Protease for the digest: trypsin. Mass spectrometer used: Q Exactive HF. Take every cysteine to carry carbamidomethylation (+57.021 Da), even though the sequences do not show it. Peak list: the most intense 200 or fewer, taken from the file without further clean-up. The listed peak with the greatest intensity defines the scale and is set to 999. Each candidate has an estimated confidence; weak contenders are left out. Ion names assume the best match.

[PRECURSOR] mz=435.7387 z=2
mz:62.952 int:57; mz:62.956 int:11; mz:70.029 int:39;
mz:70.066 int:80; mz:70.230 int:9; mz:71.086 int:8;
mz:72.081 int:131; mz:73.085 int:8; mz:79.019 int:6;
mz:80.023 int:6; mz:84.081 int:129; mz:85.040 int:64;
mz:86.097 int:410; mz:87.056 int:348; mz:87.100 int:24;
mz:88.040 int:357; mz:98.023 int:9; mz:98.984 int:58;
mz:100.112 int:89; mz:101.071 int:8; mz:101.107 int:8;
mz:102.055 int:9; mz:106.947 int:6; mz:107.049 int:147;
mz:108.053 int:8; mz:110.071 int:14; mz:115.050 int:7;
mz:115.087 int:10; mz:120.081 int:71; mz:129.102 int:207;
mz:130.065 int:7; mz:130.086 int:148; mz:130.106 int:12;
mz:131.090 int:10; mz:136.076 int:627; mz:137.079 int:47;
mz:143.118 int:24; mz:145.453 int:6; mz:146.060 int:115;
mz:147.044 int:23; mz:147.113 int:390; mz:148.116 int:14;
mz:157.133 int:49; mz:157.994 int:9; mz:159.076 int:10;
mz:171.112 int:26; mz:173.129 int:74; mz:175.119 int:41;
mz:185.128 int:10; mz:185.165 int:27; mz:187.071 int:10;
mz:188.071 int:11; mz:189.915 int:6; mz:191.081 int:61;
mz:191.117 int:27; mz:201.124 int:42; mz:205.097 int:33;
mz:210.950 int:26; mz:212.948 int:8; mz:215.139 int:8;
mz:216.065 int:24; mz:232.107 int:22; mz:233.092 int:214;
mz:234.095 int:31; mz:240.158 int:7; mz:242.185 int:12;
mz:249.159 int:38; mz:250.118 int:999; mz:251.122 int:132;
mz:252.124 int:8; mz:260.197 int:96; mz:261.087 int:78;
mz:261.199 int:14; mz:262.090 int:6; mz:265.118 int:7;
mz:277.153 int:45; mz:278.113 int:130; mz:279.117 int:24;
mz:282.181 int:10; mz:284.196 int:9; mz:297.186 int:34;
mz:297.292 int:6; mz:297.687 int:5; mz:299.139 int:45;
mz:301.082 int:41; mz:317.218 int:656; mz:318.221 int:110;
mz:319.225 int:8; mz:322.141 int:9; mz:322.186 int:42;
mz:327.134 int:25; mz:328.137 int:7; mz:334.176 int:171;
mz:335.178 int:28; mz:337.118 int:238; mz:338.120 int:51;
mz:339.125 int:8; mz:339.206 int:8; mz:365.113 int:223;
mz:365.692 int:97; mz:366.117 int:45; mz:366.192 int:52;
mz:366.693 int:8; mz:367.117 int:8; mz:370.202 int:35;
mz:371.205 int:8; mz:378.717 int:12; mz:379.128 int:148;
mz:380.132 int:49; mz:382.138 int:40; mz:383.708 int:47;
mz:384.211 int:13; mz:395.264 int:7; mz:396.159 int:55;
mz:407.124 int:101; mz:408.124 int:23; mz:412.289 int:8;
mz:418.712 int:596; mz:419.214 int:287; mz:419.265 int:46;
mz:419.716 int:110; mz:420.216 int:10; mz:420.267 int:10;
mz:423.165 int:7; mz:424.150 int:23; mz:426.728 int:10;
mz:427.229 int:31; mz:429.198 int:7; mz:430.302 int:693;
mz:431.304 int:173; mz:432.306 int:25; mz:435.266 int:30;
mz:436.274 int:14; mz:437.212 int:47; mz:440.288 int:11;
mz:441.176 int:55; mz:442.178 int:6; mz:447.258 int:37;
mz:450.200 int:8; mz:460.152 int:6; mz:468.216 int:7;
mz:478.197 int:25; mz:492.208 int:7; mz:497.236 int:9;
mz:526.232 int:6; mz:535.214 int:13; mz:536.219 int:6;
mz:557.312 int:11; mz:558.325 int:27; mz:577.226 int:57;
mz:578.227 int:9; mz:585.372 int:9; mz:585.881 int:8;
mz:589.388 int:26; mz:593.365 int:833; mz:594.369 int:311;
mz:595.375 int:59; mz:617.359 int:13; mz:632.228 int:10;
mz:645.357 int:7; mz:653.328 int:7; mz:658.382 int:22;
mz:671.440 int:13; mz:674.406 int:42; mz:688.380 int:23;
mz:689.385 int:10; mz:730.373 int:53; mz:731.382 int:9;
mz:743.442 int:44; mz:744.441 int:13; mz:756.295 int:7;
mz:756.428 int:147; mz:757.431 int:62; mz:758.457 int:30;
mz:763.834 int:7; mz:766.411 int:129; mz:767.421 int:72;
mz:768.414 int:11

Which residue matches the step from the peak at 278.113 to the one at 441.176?
They sit 163.063 apart, and that matches tyrosine (Y) (residue mass 163.063).

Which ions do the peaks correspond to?
250.12 → a2
593.37 → y5
430.30 → y4
317.22 → y3
136.08 → Imm-Y
86.10 → Imm-L/I
147.11 → y1
87.06 → a1
594.37 → y5 iso1
129.10 → y1-H2O
431.30 → y4 iso1
334.18 → YLG internal
130.09 → y1-NH3
756.43 → y6
251.12 → a2 iso1
278.11 → b2
84.08 → Imm-K-NH3
318.22 → y3 iso1
260.20 → y2
261.09 → b2-NH3
757.43 → y6 iso1
595.38 → y5 iso2
441.18 → b3
137.08 → Imm-Y iso1
299.14 → YY-CO internal
277.15 → YL internal
249.16 → YL-CO internal
447.26 → YLGL internal
370.20 → y6-NH3++
297.19 → y5++
427.23 → parent-NH3++
335.18 → YLG internal iso1
171.11 → LG internal
432.31 → y4 iso2
327.13 → YY internal
279.12 → b2 iso1
143.12 → LG-CO internal
87.10 → Imm-L/I iso1
424.15 → b3-NH3
261.20 → y2 iso1
148.12 → y1 iso1
242.19 → y2-H2O
378.72 → y6++
130.11 → y1-H2O iso1
131.09 → y1-NH3 iso1
497.24 → YYLG internal
284.20 → LGL internal
319.23 → y3 iso2
101.11 → Imm-K
412.29 → y4-H2O
252.12 → a2 iso2
328.14 → YY internal iso1
423.17 → b3-H2O
442.18 → b3 iso1
262.09 → b2-NH3 iso1
297.69 → y5++ iso1

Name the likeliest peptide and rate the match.
1. NYYLGLK - 99%

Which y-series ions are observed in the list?
y1, y2, y3, y4, y5 and y6.